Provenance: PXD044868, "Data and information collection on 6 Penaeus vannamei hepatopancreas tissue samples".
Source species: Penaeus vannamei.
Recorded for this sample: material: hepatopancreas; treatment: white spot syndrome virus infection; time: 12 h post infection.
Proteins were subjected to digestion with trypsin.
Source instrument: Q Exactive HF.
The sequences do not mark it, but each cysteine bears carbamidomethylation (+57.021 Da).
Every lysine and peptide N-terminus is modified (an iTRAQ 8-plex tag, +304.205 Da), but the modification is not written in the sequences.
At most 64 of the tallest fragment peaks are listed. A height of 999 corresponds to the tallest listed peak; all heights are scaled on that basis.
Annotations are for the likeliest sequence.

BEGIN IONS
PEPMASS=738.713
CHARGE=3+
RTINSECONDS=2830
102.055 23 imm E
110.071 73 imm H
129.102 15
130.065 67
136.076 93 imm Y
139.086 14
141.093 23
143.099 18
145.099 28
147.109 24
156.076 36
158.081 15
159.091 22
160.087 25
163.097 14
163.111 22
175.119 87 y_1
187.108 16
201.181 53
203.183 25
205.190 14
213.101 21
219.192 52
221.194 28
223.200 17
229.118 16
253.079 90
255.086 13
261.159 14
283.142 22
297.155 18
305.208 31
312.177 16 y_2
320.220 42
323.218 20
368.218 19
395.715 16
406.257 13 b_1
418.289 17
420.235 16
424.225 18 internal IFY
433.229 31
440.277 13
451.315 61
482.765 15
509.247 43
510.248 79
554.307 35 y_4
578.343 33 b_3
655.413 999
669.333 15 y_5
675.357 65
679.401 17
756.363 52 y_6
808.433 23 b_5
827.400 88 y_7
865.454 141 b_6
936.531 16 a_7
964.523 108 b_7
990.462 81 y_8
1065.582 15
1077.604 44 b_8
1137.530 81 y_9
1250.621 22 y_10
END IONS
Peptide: TTATEGVIFYASDELHR
Match confidence: near certain, 99%
Other candidates: -
Modified residues: only the fixed ones; Molecular formula: C91[13C]7H152N25[15N]O32; Monoisotopic mass: 2213.1271 Da; Matched intensity: 32%; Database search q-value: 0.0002; Protein match: Putative laminin A chain (C7M84_011963, A0A423T016); Protein's organism: Penaeus vannamei; Precursor neutral mass: 2213.117 Da; Stretches of unproven order: T2-A3, T4-E5, E14-L15